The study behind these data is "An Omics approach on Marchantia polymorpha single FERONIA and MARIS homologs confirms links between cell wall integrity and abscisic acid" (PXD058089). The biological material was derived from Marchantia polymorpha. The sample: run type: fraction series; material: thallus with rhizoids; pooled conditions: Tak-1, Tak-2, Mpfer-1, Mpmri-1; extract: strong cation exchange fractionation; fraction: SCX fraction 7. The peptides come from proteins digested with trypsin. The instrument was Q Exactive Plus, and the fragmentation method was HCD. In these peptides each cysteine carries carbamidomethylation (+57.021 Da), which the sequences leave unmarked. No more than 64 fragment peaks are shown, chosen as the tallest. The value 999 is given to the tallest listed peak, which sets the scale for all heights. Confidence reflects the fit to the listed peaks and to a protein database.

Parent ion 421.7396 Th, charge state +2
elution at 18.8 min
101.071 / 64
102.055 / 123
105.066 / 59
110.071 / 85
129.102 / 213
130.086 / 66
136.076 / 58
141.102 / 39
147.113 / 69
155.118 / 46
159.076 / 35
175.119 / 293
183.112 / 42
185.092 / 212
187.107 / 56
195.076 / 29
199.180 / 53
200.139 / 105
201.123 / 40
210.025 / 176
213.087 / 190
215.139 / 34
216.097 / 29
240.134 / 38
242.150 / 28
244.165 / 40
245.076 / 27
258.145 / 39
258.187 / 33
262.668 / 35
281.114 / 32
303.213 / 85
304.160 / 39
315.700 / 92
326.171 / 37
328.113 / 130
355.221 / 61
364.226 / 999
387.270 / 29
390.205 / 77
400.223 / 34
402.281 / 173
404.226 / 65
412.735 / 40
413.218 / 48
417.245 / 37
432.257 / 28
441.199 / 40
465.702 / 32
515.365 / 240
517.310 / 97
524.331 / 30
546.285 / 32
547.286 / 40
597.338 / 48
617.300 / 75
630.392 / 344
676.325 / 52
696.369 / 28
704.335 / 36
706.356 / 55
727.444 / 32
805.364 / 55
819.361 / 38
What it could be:
1) DPDLVKR [99%]
Modifications: none; Elemental formula: C36H63N11O12; Precursor mass error: -1.3 ppm; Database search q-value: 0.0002; Observed mass: 841.465 Da; Residues the ladder does not order: none
Peak annotations:
y1	175.12
a2	185.09
b2-18	195.08
b2	213.09
y4^2+	258.19
y2	303.21
y5^2+	315.70
b6-17^2+	326.17
b3	328.11
y6-18^2+	355.22
y6^2+	364.23
y3	402.28
parent-18^2+	412.74
b4	441.20
y4	515.37
y5	630.39
y6	727.44